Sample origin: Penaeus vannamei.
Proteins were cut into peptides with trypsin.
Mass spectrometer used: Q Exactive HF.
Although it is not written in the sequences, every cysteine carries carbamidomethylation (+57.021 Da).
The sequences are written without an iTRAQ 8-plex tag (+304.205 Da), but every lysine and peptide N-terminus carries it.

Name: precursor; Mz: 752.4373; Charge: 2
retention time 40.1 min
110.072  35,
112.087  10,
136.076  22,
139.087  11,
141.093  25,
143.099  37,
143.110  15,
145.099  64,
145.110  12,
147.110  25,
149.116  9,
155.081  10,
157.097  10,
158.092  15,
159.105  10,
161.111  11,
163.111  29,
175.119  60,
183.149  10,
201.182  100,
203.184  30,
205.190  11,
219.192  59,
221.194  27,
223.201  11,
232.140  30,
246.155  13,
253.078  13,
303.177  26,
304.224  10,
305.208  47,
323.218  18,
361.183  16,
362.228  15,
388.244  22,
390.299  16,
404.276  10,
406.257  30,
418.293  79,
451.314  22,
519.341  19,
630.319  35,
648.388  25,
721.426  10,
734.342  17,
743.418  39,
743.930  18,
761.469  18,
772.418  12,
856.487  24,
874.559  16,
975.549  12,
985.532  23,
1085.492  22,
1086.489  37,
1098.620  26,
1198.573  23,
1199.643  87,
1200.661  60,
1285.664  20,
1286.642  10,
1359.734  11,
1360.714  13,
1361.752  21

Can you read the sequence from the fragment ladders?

Precursor at m/z 752.4373 and 2+, hence neutral mass 1502.860 Da.

y ions in order from the C-terminus, measured from water plus a proton (19.018):
y1 175.119: +156.101 = R
y2 232.140: +57.021 = G
y3 303.177: +71.037 = A
y ion 630.319: +327.142 = unidentified residues
y ion 856.487: +226.168 = possibly L/I + L/I
y ion 985.532: +129.045 = E
y ion 1098.620: +113.088 = L/I
From the last y ion to the intact peptide (MH+): 405.25 = T with the terminal +304.21

Starting from a proton (1.007), the b series reads from the N-terminus:
b1 406.257: +405.250 = T with the terminal +304.21
b2 519.341: +113.084 = L/I
b3 648.388: +129.047 = E
b4 761.469: +113.081 = L/I
b5 874.559: +113.090 = L/I

What the steps support is TLELL<gap 327.142>AGR; they leave the rest open. Any L could be I.

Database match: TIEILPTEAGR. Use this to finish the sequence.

- PTE: calculated 327.143, observed 327.142
The whole peptide comes to 1502.861 Da, against 1502.860 measured.

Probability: 99%
Marked peaks: y(1) 175.119, y(6) 630.319, b(1) 406.257, y(2) 232.140, y(10) 1098.620, y(3) 303.177, b(3) 648.388, y(8) 856.487, y(9) 985.532, b(2) 519.341, precursor-NH3++ 743.930, b(4) 761.469, b(5) 874.559, y(1)-NH3 158.092, R-NH3 immonium 112.087